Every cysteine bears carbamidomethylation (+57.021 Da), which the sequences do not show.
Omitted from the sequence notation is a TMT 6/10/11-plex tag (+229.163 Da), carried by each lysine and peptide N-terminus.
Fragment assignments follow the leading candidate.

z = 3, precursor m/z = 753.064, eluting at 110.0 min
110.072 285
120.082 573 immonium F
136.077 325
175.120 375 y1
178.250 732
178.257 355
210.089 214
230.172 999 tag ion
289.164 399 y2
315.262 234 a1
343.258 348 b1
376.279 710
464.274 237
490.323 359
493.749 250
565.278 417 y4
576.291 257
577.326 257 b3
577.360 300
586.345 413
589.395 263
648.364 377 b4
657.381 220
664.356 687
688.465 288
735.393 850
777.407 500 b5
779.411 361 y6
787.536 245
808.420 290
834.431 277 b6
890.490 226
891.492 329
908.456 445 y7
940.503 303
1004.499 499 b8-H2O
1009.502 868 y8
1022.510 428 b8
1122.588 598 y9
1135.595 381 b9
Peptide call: LSM(ox)AEGTSIITETIFENR
Confidence: 0.99
Mods: oxidation on M3
Chemical formula: C94[13C]4H162N23[15N]O34S
Monoisotopic mass: 2256.1511 Da
Share of listed intensity explained: 51%
Bond coverage: 13 of 17
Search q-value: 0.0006
Protein: UDP-N-acetylglucosamine 1-carboxyvinyltransferase (murA, B8FT54)
Neutral mass: 2256.170 Da

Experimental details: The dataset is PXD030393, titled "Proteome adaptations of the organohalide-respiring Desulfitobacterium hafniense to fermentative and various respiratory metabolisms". The analysed material came from Desulfitobacterium hafniense DCB-2. Sample conditions: strain: DCB-2; material: cells; extract: OFF-Gel peptide fraction; fraction: 01. Peptides were produced with trypsin as the protease. Measured on Orbitrap Fusion Lumos (HCD).